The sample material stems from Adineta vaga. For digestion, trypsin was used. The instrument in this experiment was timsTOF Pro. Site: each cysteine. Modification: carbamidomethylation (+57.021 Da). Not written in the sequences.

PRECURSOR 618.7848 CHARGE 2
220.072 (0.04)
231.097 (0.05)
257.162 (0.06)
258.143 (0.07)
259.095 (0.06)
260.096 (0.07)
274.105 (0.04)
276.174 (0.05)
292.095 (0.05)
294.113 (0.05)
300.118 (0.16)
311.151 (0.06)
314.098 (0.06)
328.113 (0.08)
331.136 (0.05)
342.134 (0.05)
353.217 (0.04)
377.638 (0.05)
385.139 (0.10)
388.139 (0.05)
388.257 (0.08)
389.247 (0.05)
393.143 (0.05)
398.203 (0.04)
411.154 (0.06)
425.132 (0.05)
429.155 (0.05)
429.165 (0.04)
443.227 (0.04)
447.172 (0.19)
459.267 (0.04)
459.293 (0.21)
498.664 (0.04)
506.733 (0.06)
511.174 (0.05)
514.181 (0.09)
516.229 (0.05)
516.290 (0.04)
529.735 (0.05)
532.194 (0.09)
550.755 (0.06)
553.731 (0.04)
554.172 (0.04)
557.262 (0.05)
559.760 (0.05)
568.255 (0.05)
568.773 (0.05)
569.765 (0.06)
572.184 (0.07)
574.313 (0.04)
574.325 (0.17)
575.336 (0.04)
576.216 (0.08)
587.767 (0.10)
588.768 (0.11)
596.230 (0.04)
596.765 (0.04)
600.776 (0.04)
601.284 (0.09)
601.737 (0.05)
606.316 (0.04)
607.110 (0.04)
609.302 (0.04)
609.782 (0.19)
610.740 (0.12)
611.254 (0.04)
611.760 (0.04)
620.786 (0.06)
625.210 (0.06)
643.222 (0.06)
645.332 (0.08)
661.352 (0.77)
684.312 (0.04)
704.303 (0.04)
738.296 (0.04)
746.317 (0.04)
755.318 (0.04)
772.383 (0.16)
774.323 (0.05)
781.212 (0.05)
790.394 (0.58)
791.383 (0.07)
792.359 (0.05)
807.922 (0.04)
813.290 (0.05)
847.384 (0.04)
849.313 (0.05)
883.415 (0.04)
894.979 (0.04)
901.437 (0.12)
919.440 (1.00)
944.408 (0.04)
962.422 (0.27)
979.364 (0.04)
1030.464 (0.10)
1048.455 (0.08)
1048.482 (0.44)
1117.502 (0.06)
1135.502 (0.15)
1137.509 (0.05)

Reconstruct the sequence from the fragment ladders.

The neutral mass is 1235.555 Da for the 2+ precursor at m/z 618.7848.

y ions in order from the C-terminus, measured from water plus a proton (19.018):
y? 388.257: +369.239 = a gap (residues unknown)
y? 459.293: +71.036 = A
y? 574.325: +115.032 = possibly D
y? 661.352: +87.027 = S
y? 790.394: +129.042 = E
y? 919.440: +129.046 = E
y? 1048.482: +129.042 = E
y? 1135.502: +87.020 = S
Last y -> MH+ (whole peptide): 101.06 = T

b fragments, read from the N-terminus, starting with one proton (1.007):
b? 447.172: +446.165 = a gap (residues unknown)
b? 576.216: +129.044 = E
b? 849.313: +273.097 = tentatively C(+57.02) + L/I, or S + W, order unknown
MH+ minus water minus the last b ion: 369.24 = a gap (residues unknown)

Partial sequence: TSEEES[115.032]A[369.239].

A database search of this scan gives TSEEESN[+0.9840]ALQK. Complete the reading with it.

115.032 = N[+0.9840] (calculated 115.027)
369.239 = LQK (calculated 369.238)
The peptide's calculated mass is 1235.552 Da.

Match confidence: very high, 99%
Annotated peaks:
231.097,EE-CO internal
257.162,y2-H2O
258.143,y2-NH3
259.095,EE internal
274.105,SN[+0.9840]A internal
300.118,b3-H2O
388.139,EEE internal
388.257,y3
429.165,b4-H2O
447.172,b4
459.293,y4
516.229,y9-NH3 2+
568.255,y10 2+
574.325,y5
576.216,b5
609.782,parent-H2O 2+
661.352,y6
772.383,y7-H2O
790.394,y7
849.313,b8
901.437,y8-H2O
919.440,y8
1030.464,y9-H2O
1048.482,y9
1117.502,y10-H2O
1135.502,y10